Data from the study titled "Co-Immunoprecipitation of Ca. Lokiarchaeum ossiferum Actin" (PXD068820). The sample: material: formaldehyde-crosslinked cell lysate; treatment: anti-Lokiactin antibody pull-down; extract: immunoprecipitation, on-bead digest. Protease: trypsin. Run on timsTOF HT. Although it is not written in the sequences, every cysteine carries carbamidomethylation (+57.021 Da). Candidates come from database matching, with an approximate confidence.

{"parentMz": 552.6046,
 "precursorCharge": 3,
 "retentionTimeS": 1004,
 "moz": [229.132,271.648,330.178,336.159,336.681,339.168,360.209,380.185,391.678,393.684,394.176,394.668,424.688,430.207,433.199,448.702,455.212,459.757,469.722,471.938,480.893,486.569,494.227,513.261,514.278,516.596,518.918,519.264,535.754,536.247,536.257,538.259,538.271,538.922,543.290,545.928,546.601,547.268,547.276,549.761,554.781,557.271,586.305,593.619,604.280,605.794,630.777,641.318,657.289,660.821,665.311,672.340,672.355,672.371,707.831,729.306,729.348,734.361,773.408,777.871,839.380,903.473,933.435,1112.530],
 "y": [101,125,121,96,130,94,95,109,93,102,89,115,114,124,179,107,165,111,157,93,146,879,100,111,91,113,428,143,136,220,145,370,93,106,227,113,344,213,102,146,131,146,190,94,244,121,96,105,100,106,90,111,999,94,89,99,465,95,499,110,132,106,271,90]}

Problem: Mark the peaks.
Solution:
* 672.36 = y6
* 336.68 = y6 2+
* 773.41 = y7
* 933.44 = y8
* 535.75 = y9 2+
* 604.28 = y10 2+
* 660.82 = y11 2+
* 729.35 = y12 2+
* 486.57 = y12 3+
* 777.87 = y13 2+
* 518.92 = y13 3+
* 586.31 = b5
* 433.20 = b7-H2O 2+
* 546.60 = prec-H2O 3+
* 455.21 = internal PVEE
* 536.26 = y9 2+ M+1

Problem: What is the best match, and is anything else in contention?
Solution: TPHIHHCTPVEEAK 0.99